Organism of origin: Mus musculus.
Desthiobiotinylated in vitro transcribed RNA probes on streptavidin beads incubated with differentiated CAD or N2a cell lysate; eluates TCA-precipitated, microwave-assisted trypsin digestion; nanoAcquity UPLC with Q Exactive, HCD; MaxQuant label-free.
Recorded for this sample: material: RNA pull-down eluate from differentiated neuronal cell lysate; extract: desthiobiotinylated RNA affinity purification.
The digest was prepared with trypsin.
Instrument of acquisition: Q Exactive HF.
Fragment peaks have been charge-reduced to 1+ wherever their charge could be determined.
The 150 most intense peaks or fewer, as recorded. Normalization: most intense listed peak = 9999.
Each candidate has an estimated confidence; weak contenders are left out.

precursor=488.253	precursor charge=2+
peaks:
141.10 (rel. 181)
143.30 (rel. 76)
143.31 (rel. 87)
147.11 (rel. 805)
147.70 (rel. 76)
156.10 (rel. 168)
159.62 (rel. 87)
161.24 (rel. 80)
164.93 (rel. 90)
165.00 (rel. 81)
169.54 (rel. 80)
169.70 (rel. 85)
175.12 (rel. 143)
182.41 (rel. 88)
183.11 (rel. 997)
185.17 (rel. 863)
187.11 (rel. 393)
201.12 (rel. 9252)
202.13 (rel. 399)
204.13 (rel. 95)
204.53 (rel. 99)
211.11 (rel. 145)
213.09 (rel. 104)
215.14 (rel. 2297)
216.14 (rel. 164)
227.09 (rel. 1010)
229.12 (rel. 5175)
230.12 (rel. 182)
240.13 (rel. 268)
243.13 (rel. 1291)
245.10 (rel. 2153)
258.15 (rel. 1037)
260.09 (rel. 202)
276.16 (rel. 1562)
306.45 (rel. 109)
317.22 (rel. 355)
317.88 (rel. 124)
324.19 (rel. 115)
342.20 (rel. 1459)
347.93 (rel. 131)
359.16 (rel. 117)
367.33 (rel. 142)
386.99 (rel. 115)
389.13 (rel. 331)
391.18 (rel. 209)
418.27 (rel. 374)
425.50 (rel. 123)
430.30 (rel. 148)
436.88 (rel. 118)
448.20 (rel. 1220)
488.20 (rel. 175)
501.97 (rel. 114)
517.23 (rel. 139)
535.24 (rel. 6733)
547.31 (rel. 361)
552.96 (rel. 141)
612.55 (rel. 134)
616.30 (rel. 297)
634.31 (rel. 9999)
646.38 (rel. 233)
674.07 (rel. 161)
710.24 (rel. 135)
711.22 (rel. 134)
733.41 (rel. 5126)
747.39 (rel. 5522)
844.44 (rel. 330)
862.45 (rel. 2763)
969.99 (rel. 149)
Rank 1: DLIVSGDEK
Posterior probability: 99%
Formula: C41H70N10O17
Theoretical neutral mass: 974.4920 Da
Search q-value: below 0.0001
Protein match: Gem-associated protein 5 (Gemin5, Q8BX17)
Residues: 123-131
Taxon: Mus musculus
Observed mass: 974.491 Da
Matched peaks: 634.31: y6; 201.12: a2; 535.24: y5; 747.39: y7; 229.12: b2; 276.16: y2; 342.20: b3; 448.20: y4; 258.15: y2-H2O; 147.11: y1; 202.13: a2 isotope; 187.11: internal VS; 389.13: internal SGDE; 616.30: y6-H2O; 391.18: y3; 260.09: internal SGD; 230.12: b2 isotope; 211.11: b2-H2O; 517.23: y5-H2O; 359.16: internal VSGD; 324.19: b3-H2O